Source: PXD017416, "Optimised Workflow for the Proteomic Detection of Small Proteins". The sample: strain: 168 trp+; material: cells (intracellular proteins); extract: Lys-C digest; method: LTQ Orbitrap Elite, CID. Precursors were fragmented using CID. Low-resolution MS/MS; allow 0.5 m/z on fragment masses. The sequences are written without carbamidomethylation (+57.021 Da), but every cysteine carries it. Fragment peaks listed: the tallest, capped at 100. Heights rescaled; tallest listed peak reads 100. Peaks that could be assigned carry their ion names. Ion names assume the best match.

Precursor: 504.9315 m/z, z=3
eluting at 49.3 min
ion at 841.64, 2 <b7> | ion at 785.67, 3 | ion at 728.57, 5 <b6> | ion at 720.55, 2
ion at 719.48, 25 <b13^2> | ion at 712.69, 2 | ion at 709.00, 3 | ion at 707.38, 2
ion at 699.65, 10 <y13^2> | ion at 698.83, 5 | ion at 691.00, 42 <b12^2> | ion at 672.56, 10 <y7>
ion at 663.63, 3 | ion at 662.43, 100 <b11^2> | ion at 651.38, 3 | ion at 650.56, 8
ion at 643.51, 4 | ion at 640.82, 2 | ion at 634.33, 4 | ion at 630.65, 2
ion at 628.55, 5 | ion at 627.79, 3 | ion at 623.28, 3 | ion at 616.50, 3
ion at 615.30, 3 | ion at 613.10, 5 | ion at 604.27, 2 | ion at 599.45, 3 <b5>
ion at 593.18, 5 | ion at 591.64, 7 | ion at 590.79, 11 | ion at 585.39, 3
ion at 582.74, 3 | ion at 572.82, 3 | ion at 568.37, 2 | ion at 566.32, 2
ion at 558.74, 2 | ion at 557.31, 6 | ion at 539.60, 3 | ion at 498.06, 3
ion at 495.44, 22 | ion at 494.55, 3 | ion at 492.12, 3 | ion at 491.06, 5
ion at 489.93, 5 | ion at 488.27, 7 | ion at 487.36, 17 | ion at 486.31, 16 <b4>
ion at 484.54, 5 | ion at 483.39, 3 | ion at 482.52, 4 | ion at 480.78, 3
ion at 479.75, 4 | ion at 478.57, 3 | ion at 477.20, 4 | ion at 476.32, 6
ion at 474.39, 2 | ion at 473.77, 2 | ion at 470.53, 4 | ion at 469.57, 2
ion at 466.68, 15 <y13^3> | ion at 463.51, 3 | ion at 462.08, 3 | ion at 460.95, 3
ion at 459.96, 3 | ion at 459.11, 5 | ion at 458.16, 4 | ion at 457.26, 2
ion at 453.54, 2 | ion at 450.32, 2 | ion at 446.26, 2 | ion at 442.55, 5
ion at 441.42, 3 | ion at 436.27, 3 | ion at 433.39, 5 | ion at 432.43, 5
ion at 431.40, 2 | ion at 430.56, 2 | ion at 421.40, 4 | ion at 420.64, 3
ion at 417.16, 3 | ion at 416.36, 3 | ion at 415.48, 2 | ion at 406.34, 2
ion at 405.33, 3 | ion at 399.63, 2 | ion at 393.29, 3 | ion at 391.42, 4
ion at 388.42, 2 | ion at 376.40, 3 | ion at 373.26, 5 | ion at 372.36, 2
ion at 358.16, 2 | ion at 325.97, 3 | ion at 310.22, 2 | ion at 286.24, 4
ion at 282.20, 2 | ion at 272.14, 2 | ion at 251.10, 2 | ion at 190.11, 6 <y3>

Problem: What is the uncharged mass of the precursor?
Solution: In daltons, 1511.773, from (m/z − 1.00728) × 3.

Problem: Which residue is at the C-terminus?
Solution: It is glycine (G).

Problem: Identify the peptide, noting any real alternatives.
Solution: DRDVIEIVHFVGGG [high]

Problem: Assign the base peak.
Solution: m/z 662.43 is identified as b11^2, representing the first 11 residues (DRDVIEIVHFV), charge 2+.

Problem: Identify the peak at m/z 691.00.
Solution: You are looking at b12^2 at m/z 691.00, which corresponds to the first 12 residues (DRDVIEIVHFVG), charge 2+.

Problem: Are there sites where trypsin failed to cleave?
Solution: 1, C-terminal to R2.